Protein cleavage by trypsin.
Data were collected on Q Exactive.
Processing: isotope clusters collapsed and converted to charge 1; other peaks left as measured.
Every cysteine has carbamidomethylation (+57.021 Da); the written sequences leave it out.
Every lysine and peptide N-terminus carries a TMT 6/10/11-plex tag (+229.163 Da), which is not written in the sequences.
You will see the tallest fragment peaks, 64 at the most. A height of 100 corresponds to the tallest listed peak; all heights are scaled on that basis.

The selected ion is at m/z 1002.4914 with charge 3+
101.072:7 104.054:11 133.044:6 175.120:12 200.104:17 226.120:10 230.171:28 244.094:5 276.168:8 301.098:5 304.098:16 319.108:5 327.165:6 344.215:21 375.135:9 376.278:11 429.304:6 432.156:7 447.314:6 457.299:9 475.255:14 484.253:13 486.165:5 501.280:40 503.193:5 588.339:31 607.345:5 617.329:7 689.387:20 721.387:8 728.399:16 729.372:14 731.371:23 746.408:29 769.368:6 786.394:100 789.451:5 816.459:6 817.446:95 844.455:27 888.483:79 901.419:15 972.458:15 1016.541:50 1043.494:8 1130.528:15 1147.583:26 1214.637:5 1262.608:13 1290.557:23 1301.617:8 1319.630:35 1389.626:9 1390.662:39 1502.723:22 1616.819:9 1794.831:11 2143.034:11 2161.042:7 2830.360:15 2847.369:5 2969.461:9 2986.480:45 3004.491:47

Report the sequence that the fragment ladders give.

The precursor has m/z 1002.4914 and charge 3+, which gives a neutral mass of 3004.452 Da.

y ladder, starting at 19.018 for water plus a proton, read from the C-terminus:
y1 175.120: +156.102 = R
y2 276.168: +101.048 = T
y4 501.280: +225.112 = a gap that may be P + Q (this step gives no order)
y6 729.372: +228.092 = a gap that may be D + L/I, or E + V, or M + P, or N + N (this step gives no order)
y7 786.394: +57.022 = G
y8 901.419: +115.025 = D
y9 972.458: +71.039 = A
y10 1043.494: +71.036 = A
y11 1130.528: +87.034 = S
y12 1290.557: +160.029 = C(+57.02)
y13 1389.626: +99.069 = V
y14 1502.723: +113.097 = L/I
Step from the final y ion to the whole peptide (MH+): 1502.74 = an unresolved gap

From the N-terminus, the b series, with one proton (1.007) as its origin:
b1 344.215: +343.208 = N with the terminal +229.16
b2 475.255: +131.040 = M
b3 588.339: +113.084 = L/I
b4 689.387: +101.048 = T
b5 746.408: +57.021 = G
b6 817.446: +71.038 = A
b7 888.483: +71.037 = A
b8 1016.541: +128.058 = Q
b9 1147.583: +131.042 = M
b10 1262.608: +115.025 = D
b11 1319.630: +57.022 = G
b12 1390.662: +71.032 = A

Across the two ladders, b 1390.662 to the complement of y 1502.723: 113.08 = L/I

From these steps alone: NMLTGAAQMDGALLVCSAADG<228.092><225.112>TR. L = Leu or Ile.

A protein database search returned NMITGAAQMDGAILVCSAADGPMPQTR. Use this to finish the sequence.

The gap of 228.092 is PM, calculated 228.093.
The gap of 225.112 is PQ, calculated 225.111.
Calculated mass 3004.444 Da; observed 3004.452 Da.

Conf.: 0.99
Peaks accounted for:
- 101.072: imm. Q
- 104.054: imm. M
- 133.044: imm. C(cam)
- 175.120: y(1)
- 200.104: internal AQ
- 226.120: internal PQ
- 230.171: intact tag
- 244.094: internal DGA
- 276.168: y(2)
- 301.098: internal CSA-H2O
- 304.098: internal MDG
- 319.108: internal CSA
- 327.165: internal PQT
- 344.215: b(1)
- 375.135: internal QMD
- 432.156: internal QMDG
- 475.255: b(2)
- 484.253: y(4)-NH3
- 501.280: y(4)
- 588.339: b(3)
- 689.387: b(4)
- 728.399: b(5)-H2O
- 729.372: y(6)
- 746.408: b(5)
- 769.368: y(7)-NH3
- 786.394: y(7)
- 789.451: a(6)
- 817.446: b(6)
- 888.483: b(7)
- 901.419: y(8)
- 972.458: y(9)
- 1016.541: b(8)
- 1043.494: y(10)
- 1130.528: y(11)
- 1147.583: b(9)
- 1262.608: b(10)
- 1290.557: y(12)
- 1301.617: b(11)-H2O
- 1319.630: b(11)
- 1389.626: y(13)
- 1390.662: b(12)
- 1502.723: y(14)